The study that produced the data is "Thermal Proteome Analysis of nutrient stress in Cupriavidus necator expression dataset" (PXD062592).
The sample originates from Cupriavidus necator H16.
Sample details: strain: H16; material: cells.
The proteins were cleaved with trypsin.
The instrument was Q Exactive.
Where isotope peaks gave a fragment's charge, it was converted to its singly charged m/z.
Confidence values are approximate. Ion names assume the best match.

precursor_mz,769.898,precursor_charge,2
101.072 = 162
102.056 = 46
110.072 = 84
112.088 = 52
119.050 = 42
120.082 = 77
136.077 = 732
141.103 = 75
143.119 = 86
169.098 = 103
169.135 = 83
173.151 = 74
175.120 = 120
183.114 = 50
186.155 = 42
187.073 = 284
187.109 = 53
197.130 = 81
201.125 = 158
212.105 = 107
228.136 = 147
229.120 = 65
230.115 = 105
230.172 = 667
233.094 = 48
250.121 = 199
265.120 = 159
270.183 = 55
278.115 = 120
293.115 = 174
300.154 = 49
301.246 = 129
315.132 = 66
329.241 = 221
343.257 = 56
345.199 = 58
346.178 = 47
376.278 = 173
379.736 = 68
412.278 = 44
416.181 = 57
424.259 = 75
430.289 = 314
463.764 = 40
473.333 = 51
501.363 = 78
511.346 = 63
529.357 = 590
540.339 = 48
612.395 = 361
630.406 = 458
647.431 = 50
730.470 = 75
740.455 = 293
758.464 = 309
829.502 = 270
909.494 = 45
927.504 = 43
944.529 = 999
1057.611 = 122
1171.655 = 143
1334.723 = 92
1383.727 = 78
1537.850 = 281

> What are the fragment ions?
m/z 101.07: imm. Q
m/z 102.06: imm. E
m/z 136.08: imm. Y
m/z 183.11: int(TV-H2O)
m/z 187.07: y2-H2O
m/z 201.13: int(TV)
m/z 212.11: int(TQ-H2O)
m/z 228.14: int(LN)
m/z 229.12: int(DL)
m/z 230.12: int(TQ)
m/z 230.17: cleaved tag
m/z 250.12: int(NY-CO)
m/z 265.12: int(YE-CO)
m/z 278.12: int(NY)
m/z 293.12: int(YE)
m/z 301.25: a1
m/z 315.13: int(QAD)
m/z 329.24: b1
m/z 412.28: b2-H2O
m/z 416.18: int(TQAD)
m/z 430.29: b2
m/z 501.36: a3
m/z 511.35: b3-H2O
m/z 529.36: b3
m/z 612.40: b4-H2O
m/z 630.41: b4
m/z 730.47: a5
m/z 740.46: b5-H2O
m/z 758.46: b5
m/z 829.50: b6
m/z 927.50: b7-NH3
m/z 944.53: b7
m/z 1057.61: b8
m/z 1171.66: b9
m/z 1334.72: b10

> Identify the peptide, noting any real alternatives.
(+229.16)-VTVTQADLNYEG
Certainty: 99%

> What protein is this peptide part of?
Aspartate 1-decarboxylase (panD, Q9ZHI5), residues 13 to 24.